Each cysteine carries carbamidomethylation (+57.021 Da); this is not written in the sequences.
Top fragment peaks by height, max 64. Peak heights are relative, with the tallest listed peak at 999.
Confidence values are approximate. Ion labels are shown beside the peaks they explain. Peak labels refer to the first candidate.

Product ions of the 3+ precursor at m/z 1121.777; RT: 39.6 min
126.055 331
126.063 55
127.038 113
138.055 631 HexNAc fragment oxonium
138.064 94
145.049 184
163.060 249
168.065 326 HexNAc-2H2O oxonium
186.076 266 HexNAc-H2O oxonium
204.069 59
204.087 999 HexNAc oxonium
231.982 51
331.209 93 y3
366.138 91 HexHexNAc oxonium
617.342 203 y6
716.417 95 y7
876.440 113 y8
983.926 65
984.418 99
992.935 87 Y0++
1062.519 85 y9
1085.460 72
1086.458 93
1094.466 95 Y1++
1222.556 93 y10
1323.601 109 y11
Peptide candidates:
1) QCN[Glycan:HexNAc2Hex6]GTTTCWCVNTAGVR	fairly high
Mods: an N-glycan of composition HexNAc2Hex6 on N3
Explained intensity: 69%
Bond coverage: 7 of 16

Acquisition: Sampled organism(s): Canis lupus familiaris. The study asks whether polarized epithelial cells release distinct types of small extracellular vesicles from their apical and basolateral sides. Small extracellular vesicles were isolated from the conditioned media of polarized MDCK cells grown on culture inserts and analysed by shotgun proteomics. Protein digestion was performed with trypsin. The experiment used Q Exactive as its mass spectrometer.